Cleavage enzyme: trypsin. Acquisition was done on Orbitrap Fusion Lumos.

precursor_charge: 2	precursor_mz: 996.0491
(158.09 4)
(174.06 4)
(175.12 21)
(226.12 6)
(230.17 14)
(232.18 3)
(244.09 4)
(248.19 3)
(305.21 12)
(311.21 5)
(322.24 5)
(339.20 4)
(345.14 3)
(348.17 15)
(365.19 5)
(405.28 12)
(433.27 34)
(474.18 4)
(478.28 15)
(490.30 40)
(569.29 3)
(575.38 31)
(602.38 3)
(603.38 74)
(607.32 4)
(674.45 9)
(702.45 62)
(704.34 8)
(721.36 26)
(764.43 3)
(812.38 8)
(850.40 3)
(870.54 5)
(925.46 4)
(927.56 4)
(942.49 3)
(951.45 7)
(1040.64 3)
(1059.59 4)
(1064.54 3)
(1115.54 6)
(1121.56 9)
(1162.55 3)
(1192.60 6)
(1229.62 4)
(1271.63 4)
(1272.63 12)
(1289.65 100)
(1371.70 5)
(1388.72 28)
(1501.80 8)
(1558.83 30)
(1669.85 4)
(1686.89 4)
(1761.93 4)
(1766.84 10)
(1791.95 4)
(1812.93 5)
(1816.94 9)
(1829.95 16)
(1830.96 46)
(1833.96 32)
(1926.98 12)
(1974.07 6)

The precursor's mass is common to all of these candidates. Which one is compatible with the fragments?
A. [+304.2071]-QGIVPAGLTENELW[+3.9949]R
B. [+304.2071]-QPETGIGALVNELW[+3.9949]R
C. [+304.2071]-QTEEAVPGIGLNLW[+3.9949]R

Best fit: A
How many b and y ions does each candidate match? 21 for A, 8 for B and 6 for C.

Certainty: strong
Peak annotations: 175.12 (y1), 365.19 (y2), 478.28 (y3), 607.32 (y4), 721.36 (y5), 850.40 (y6), 951.45 (y7), 1064.54 (y8), 1121.56 (y9), 1192.60 (y10), 1289.65 (y11), 1388.72 (y12), 1501.80 (y13), 1558.83 (y14), 433.27 (b1), 490.30 (b2), 603.38 (b3), 702.45 (b4), 870.54 (b6), 927.56 (b7), 1040.64 (b8), 158.09 (y1-NH3), 348.17 (y2-NH3), 704.34 (y5-NH3), 1271.63 (y11-H2O), 1272.63 (y11-NH3), 1371.70 (y12-NH3), 405.28 (a1), 575.38 (a3), 674.45 (a4), 226.12 (internal PAG), 244.09 (internal EN), 339.20 (internal PAGL), 345.14 (internal TEN), 474.18 (internal TENE), 569.29 (internal PAGLTE), 305.21 (intact tag)